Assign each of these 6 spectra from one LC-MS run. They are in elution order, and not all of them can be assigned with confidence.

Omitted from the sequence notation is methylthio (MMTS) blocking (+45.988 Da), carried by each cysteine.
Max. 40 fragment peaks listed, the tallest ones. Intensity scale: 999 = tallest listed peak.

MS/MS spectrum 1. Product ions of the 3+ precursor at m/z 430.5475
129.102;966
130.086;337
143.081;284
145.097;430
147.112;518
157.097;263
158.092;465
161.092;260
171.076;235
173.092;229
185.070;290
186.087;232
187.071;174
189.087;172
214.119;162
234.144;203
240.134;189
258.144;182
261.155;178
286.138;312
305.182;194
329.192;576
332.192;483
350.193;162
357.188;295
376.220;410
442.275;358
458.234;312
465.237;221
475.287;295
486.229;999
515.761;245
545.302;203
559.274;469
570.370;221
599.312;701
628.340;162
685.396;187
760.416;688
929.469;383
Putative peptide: ATSTDEDKLGPR
Estimated probability: 0.99
Calculated monoisotopic mass: 1288.6259 Da | Error: -4.1 ppm | Bond coverage: 7 of 11
Annotated peaks: a2 at 145.097, y1-NH3 at 158.092, b2 at 173.092, y3 at 329.192, y4 at 442.275, y8(2+) at 465.237, y9(2+) at 515.761, y10(2+) at 559.274, y5 at 570.370, y6 at 685.396, y8 at 929.469
Looks chimeric with: VGEVVAASK/2 at m/z 430.25, with y1 at 147.112, b2 at 157.097, y2 at 234.144, b3 at 286.138, y3 at 305.182, y4 at 376.220, y5 at 475.287, y8 at 760.416

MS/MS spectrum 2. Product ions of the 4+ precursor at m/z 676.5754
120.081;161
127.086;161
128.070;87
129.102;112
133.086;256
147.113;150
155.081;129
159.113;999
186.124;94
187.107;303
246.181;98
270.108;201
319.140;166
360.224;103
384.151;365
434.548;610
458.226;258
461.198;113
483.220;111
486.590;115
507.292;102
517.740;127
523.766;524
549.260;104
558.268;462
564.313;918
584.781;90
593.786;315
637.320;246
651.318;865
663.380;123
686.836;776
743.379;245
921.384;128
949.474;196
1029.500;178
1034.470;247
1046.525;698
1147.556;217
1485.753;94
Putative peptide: not identified

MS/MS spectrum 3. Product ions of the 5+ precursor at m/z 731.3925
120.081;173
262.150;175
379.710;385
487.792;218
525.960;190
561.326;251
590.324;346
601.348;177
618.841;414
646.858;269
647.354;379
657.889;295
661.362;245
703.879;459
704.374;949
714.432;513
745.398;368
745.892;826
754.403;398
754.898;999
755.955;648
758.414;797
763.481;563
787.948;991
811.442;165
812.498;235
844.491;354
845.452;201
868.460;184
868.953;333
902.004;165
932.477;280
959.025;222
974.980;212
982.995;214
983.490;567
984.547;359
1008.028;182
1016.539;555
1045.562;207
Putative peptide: unidentified

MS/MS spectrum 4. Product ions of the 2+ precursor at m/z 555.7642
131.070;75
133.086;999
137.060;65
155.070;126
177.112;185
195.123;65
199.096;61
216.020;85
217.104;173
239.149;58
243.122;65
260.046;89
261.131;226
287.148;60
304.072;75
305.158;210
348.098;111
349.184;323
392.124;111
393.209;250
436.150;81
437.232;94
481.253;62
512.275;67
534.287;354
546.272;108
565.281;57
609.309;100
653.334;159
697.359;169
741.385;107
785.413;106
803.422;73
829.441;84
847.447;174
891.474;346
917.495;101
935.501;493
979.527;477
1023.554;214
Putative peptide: unassigned

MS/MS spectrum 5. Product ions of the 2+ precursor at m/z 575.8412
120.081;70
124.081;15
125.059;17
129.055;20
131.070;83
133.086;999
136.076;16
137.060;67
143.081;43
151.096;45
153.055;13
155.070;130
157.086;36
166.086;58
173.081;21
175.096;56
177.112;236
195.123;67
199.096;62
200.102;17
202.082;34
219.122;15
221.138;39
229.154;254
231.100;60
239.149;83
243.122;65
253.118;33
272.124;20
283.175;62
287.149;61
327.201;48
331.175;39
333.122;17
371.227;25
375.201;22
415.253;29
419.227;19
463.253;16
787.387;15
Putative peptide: unassigned

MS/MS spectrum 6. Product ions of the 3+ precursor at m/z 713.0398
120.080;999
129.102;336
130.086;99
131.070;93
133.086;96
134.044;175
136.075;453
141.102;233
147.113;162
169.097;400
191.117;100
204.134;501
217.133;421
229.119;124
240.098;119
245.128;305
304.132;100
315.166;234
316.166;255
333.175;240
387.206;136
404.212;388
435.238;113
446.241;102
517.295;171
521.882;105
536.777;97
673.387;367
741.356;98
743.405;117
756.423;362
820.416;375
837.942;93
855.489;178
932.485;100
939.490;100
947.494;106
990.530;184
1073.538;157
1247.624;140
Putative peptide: FPAFADKLEQAVM[Oxidation]GVIAEGK
Estimated probability: 0.99
Calculated monoisotopic mass: 2136.0925 Da | Error: +2.4 ppm | Bond coverage: 12 of 19 | From protein: Isopropylmalate dehydrogenase-like domain-containing protein (AXG93_1913s1520, A0A176WIK8) | Protein's organism: Marchantia polymorpha
Annotated peaks: F immonium at 120.080, y1-H2O at 129.102, y1-NH3 at 130.086, int(PA-CO) at 141.102, y1 at 147.113, int(PA) at 169.097, y2 at 204.134, a2 at 217.133, b2 at 245.128, int(VM[Oxidation]G) at 304.132, y3-H2O at 315.166, b3 at 316.166, y3 at 333.175, y4 at 404.212, y5 at 517.295, y7 at 673.387, y8-CH4SO at 756.423, y8 at 820.416, y16(2+) at 837.942, y9-CH4SO at 855.489, y10 at 990.530, y12 at 1247.624

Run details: The sample was obtained from Marchantia polymorpha. Digestion enzyme: trypsin. Instrument = Orbitrap Exploris 480; fragmentation = HCD.